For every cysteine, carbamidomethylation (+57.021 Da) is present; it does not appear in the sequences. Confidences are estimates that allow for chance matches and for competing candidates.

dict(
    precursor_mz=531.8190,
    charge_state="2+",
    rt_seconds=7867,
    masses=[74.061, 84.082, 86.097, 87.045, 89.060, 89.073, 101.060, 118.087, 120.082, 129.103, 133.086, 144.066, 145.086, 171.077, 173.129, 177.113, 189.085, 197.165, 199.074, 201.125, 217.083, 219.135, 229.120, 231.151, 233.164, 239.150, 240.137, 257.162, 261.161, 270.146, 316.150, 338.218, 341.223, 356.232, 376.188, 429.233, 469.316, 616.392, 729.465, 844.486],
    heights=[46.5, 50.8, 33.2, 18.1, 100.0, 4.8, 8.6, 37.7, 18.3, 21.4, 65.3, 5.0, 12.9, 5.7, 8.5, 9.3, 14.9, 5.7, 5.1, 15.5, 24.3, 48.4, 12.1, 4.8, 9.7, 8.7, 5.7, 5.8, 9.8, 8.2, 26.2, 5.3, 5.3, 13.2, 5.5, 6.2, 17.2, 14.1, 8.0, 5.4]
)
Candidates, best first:
- KQVLFLDTV - confident
Formula: C50H83N11O14
Error: +10.7 ppm
Intensity explained: 51%
Protein: Apolipoprotein B-100 (APOB, P04114)
Species: Homo sapiens
Neutral mass: 1061.623 Da
Order not shown by the fragments: K1-Q2
Peak labels:
74.061,imm. T
84.082,imm. K-17
86.097,imm. L/I
118.087,y1
120.082,imm. F
201.125,y2-18
219.135,y2
239.150,b2-18
240.137,b2-17
257.162,b2
316.150,y3-18
338.218,b3-18
356.232,b3
376.188,internal-FLD
429.233,y4-18
469.316,b4
616.392,b5
729.465,b6
844.486,b7

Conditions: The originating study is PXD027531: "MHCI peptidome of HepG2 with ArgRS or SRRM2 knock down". Organism of origin: Homo sapiens. Sample conditions: strain: HepG2; material: cells; genotype: non-targeting control shRNA; extract: MHC class I-bound peptides. Peptides analyzed as is, no protease digest. Spectra from Q Exactive HF, fragmentation method HCD.